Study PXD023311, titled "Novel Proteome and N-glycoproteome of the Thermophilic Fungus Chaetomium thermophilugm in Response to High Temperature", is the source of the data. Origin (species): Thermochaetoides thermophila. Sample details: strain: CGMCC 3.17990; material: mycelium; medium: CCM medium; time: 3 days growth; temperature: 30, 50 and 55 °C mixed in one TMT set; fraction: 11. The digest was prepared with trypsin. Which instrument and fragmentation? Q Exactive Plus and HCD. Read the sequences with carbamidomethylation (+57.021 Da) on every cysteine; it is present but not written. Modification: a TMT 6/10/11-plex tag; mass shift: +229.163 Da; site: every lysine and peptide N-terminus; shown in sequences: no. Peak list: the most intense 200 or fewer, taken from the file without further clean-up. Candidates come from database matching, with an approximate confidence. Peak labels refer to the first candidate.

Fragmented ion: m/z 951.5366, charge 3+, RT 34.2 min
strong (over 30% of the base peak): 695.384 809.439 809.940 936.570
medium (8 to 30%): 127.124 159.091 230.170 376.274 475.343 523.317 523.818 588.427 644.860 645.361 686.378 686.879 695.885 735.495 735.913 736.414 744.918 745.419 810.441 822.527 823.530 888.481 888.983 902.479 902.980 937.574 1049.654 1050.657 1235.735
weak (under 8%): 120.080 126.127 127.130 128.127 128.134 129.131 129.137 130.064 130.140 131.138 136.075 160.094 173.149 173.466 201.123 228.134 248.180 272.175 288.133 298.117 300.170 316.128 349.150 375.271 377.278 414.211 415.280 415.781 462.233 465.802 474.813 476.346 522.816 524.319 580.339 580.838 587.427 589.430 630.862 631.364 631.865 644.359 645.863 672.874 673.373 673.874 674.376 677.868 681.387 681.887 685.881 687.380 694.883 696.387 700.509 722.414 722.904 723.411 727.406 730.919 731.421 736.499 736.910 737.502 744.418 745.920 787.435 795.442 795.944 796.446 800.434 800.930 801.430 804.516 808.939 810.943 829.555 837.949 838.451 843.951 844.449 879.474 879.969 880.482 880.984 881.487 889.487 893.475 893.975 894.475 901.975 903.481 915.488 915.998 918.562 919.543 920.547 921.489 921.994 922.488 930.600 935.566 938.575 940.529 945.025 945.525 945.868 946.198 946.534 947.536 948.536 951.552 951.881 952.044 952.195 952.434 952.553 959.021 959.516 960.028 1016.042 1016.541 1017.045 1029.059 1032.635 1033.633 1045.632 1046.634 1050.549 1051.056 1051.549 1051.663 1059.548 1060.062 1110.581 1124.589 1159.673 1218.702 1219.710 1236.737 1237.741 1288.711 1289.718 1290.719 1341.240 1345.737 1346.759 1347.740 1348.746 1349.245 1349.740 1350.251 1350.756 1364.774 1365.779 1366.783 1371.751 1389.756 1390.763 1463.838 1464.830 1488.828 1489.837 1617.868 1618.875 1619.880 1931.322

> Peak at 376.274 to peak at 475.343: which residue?
With a residue mass of 99.068, valine (V) matches the gap of 99.069.

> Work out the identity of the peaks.
376.274 (y1) | 475.343 (y2) | 588.427 (y3) | 735.495 (y4) | 822.527 (y5) | 936.570 (y6) | 1049.654 (y7) | 1235.735 (y8) | 1364.774 (y9) | 1463.838 (y10) | 587.427 (b1) | 700.509 (b2) | 829.555 (b3) | 415.280 (b3++) | 930.600 (b4) | 465.802 (b4++) | 1045.632 (b5) | 523.317 (b5++) | 1159.673 (b6) | 580.339 (b6++) | 1288.711 (b7) | 644.860 (b7++) | 1389.756 (b8) | 695.384 (b8++) | 1488.828 (b9) | 744.918 (b9++) | 1617.868 (b10) | 809.439 (b10++) | 902.479 (b11++) | 959.021 (b12++) | 1016.042 (b13++) | 1059.548 (b14++) | 804.516 (y5-H2O) | 918.562 (y6-H2O) | 919.543 (y6-NH3) | 1032.635 (y7-NH3) | 1218.702 (y8-NH3) | 1346.759 (y9-H2O) | 1347.740 (y9-NH3) | 1371.751 (b8-H2O) | 686.378 (b8-H2O++) | 735.913 (b9-H2O++) | 800.434 (b10-H2O++) | 800.930 (b10-NH3++) | 893.475 (b11-H2O++) | 1050.549 (b14-H2O++) | 1124.589 (b15-NH3++) | 945.525 (precursor-H2O+++) | 201.123 (internal TV) | 228.134 (internal IN) | 272.175 (internal WI-CO) | 288.133 (internal EW-CO) | 298.117 (internal EW-H2O) | 300.170 (internal WI) | 316.128 (internal EW) | 349.150 (internal NSF) | 414.211 (internal WIN) | 462.233 (internal INSF) | 120.080 (immonium F) | 159.091 (immonium W) | 230.170 (tag ion) | 126.127 (reporter ion) | 127.124 (reporter ion) | 127.130 (reporter ion) | 128.127 (reporter ion) | 128.134 (reporter ion) | 129.131 (reporter ion) | 129.137 (reporter ion) | 130.140 (reporter ion) | 131.138 (reporter ion) | 160.094 (immonium W isotope) | 377.278 (y1 isotope) | 415.781 (b3++ isotope) | 476.346 (y2 isotope) | 523.818 (b5++ isotope) | 524.319 (b5++ 2nd isotope) | 580.838 (b6++ isotope) | 589.430 (y3 isotope) | 645.361 (b7++ isotope) | 645.863 (b7++ 2nd isotope) | 686.879 (b8-H2O++ isotope) | 687.380 (b8-H2O++ 2nd isotope) | 695.885 (b8++ isotope) | 696.387 (b8++ 2nd isotope) | 736.414 (b9-H2O++ isotope) | 736.499 (y4 isotope) | 736.910 (b9-H2O++ 2nd isotope) | 737.502 (y4 2nd isotope) | 745.419 (b9++ isotope) | 745.920 (b9++ 2nd isotope) | 801.430 (b10-NH3++ isotope) | 809.940 (b10++ isotope) | 810.441 (b10++ 2nd isotope) | 810.943 (b10++ 3rd isotope) | 823.530 (y5 isotope) | 893.975 (b11-H2O++ isotope) | 894.475 (b11-H2O++ 2nd isotope) | 902.980 (b11++ isotope) | 903.481 (b11++ 2nd isotope) | 920.547 (y6-NH3 isotope) | 937.574 (y6 isotope) | 938.575 (y6 2nd isotope) | 959.516 (b12++ isotope) | 1016.541 (b13++ isotope) | 1017.045 (b13++ 2nd isotope) | 1033.633 (y7-NH3 isotope) | 1046.634 (b5 isotope) | 1050.657 (y7 isotope) | 1051.056 (b14-H2O++ isotope) | 1051.549 (b14-H2O++ 2nd isotope) | 1051.663 (y7 2nd isotope) | 1219.710 (y8-NH3 isotope) | 1236.737 (y8 isotope) | 1237.741 (y8 2nd isotope) | 1289.718 (b7 isotope) | 1290.719 (b7 2nd isotope) | 1348.746 (y9-NH3 isotope) | 1365.779 (y9 isotope) | 1366.783 (y9 2nd isotope) | 1390.763 (b8 isotope) | 1464.830 (y10 isotope) | 1489.837 (b9 isotope) | 1618.875 (b10 isotope) | 1619.880 (b10 2nd isotope)

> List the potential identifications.
KLETDNETVEWINSFLVK, 0.99

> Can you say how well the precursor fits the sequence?
The theoretical value, m/z 951.5386, yields a relative error of -2.1 ppm.